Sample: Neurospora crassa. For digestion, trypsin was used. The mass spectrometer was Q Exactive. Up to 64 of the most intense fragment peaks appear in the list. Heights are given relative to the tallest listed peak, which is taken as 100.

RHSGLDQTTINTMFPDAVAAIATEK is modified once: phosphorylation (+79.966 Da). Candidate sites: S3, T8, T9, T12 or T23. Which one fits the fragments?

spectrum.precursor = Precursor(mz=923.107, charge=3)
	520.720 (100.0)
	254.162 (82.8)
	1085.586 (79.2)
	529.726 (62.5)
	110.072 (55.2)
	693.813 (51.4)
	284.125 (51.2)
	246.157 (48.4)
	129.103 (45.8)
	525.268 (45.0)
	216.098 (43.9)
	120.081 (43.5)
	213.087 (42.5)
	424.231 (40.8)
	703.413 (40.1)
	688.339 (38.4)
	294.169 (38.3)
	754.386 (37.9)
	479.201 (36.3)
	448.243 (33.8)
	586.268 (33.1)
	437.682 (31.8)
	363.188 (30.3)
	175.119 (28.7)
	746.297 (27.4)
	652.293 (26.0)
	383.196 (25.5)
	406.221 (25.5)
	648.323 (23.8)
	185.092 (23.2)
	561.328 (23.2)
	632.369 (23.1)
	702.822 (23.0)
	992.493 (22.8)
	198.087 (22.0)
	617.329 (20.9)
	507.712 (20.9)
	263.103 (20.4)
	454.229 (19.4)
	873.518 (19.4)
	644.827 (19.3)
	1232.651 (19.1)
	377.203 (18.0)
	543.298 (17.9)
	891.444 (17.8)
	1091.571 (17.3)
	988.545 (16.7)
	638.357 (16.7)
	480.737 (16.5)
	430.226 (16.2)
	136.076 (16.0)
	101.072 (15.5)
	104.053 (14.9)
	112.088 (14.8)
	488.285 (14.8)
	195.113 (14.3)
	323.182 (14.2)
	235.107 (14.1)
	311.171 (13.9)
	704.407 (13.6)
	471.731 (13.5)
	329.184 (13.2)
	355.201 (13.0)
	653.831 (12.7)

The site of modification is S3; the peptide is RHS[Phospho]GLDQTTINTMFPDAVAAIATEK. b7++ at 437.682 and b6+ at 746.297 can be explained by S3 but not by T8. Evidence: b7++ at 437.682 and b6+ at 746.297. Fits S3. Does not fit T9. Ion evidence (b7++ at 437.682, b11++ at 652.293 and b6+ at 746.297) fits S3, not T12.

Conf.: 0.98
Peak identities: 377.203 = y3+ | 448.243 = y4+ | 561.328 = y5+ | 632.369 = y6+ | 703.413 = y7+ | 873.518 = y9+ | 988.545 = y10+ | 1085.586 = y11+ | 543.298 = y11++ | 1232.651 = y12+ | 294.169 = b2+ | 746.297 = b6+ | 437.682 = b7++ | 652.293 = b11++ | 702.822 = b12++ | 129.103 = y1-H2O+ | 430.226 = y4-H2O+ | 363.188 = b3-H3PO4+ | 648.323 = b6-H3PO4+ | 479.201 = b8-H2O++ | 529.726 = b9-H2O++ | 1091.571 = b10-H3PO4+ | 586.268 = b10-H2O++ | 653.831 = b12-H3PO4++ | 693.813 = b12-H2O++ | 185.092 = int PD-CO | 198.087 = int NT-H2O | 213.087 = int PD | 216.098 = int NT | 284.125 = int PDA | 311.171 = int TIN-H2O | 329.184 = int TIN | 383.196 = int PDAV | 454.229 = int PDAVA | 525.268 = int PDAVAA | 101.072 = imm Q | 104.053 = imm M | 110.072 = imm H | 112.088 = imm R-NH3 | 120.081 = imm F